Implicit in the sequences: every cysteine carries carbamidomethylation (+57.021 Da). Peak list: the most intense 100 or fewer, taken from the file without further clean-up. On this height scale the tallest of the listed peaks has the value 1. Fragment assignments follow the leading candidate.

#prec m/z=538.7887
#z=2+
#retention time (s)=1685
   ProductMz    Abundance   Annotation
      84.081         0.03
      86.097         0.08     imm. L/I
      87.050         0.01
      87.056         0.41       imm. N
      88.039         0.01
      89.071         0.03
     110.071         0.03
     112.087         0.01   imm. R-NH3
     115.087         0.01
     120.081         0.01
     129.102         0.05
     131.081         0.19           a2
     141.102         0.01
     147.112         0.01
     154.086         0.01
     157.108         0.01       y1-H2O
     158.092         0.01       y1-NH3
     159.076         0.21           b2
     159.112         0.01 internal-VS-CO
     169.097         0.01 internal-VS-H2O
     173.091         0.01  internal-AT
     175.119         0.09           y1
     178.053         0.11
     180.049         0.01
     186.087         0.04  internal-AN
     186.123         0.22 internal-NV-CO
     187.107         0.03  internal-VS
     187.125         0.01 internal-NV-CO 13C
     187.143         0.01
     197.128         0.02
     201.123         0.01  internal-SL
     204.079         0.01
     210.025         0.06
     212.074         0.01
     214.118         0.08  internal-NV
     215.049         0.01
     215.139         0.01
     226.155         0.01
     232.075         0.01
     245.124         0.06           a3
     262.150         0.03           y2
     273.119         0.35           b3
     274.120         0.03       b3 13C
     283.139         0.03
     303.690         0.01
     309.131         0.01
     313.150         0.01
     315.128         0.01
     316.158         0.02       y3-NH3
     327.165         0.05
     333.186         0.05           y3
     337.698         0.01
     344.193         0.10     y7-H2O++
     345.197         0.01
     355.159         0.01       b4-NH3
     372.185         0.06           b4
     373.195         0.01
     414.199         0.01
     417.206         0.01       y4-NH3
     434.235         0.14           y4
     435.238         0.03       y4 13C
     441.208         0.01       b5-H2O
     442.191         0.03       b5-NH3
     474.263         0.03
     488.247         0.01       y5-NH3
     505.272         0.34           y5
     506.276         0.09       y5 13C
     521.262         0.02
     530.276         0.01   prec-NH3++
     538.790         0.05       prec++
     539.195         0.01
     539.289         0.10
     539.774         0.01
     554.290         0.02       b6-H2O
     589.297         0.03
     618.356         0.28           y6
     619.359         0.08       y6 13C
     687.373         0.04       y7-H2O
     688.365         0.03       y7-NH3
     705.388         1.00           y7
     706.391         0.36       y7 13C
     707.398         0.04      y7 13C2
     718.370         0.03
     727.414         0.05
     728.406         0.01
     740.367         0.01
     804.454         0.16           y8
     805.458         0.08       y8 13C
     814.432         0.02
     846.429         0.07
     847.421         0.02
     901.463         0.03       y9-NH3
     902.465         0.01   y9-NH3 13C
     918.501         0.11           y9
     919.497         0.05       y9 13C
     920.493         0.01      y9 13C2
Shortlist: {"SANVSLATASR": "firm, 99%"}
Theoretical neutral mass: 1075.5622 Da
Mass error: +0.6 ppm
Cleavages seen: 9 of 10
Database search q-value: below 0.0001
Source protein: LacI family transcriptional regulator (RAM_35590, A0A9R0P3N1)
Neutral mass: 1075.563 Da

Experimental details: Organism(s): Amycolatopsis mediterranei S699. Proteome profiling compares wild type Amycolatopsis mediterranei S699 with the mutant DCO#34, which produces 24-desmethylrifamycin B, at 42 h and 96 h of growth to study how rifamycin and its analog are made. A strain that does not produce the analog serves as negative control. Experimental condition: material: cells. Enzyme: trypsin. Spectrometer: Q Exactive.